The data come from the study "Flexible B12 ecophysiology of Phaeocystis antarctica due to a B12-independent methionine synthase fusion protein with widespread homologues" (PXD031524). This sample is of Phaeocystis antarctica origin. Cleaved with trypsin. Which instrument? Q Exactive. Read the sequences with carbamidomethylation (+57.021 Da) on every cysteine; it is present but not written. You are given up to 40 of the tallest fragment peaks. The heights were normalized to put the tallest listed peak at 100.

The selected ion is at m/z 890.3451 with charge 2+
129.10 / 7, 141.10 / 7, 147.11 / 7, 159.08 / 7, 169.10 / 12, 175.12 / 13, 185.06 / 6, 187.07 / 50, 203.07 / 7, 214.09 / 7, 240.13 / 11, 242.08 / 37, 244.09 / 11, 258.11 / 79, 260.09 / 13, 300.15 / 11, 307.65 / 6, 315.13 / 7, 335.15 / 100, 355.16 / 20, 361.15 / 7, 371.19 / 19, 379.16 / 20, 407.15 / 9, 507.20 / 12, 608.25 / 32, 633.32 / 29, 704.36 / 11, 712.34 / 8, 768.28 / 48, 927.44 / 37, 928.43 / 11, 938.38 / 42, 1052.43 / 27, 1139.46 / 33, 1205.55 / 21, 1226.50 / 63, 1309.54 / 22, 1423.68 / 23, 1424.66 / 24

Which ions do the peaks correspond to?
159.08 internal TG, 175.12 y1, 185.06 b2-18, 203.07 b2, 242.08 b3-18, 260.09 b3, 335.15 y2, 379.16 a4, 407.15 b4, 507.20 y4, 608.25 y5, 768.28 y6, 938.38 y8, 1052.43 y9, 1139.46 y10, 1226.50 y11

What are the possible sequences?
DSGFM[Oxidation]SSNGLCTGDCR
Certainty: very strong
Not ruled out: none in contention

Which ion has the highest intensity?
Ion: y2. m/z: 335.15. Corresponds to the last 2 residues (CR), charge 1+.

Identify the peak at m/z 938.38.
For m/z 938.38, the assignment is y8: the last 8 residues (GLCTGDCR), charge 1+.

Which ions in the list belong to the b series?
b2, b3 and b4.

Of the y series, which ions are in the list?
y1, y2, y4, y5, y6, y8, y9, y10 and y11.